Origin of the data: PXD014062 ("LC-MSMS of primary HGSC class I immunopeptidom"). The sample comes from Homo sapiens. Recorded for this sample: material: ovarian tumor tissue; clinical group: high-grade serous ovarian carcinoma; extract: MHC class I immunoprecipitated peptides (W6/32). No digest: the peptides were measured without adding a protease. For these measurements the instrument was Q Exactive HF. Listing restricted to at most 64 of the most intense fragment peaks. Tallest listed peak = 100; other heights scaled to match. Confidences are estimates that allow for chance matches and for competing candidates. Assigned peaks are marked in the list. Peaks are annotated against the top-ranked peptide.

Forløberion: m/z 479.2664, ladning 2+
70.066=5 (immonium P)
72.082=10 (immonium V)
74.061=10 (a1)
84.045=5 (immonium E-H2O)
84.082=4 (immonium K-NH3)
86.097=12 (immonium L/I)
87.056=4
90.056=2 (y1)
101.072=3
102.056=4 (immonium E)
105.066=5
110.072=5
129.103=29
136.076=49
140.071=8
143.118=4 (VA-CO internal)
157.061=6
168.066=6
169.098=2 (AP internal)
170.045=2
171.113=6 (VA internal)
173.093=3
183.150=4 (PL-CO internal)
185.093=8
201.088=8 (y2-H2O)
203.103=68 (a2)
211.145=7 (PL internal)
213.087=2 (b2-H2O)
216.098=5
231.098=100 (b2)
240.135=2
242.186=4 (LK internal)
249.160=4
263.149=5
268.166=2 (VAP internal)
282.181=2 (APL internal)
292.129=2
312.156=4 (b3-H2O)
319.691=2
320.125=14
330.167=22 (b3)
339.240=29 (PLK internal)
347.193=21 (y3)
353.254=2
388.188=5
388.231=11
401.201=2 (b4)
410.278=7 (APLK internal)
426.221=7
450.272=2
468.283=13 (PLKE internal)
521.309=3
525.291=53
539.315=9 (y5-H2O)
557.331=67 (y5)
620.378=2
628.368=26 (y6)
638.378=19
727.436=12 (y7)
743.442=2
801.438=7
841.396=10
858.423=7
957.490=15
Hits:
- TEVAPLKEA [99%]
Mods: none; Precursor mass error: +0.4 ppm; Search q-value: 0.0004; Protein: Kelch-like protein 24 (KLHL24, Q6TFL4); Order not fixed by the main ion series: T1-E2, P5-L6, K7-E8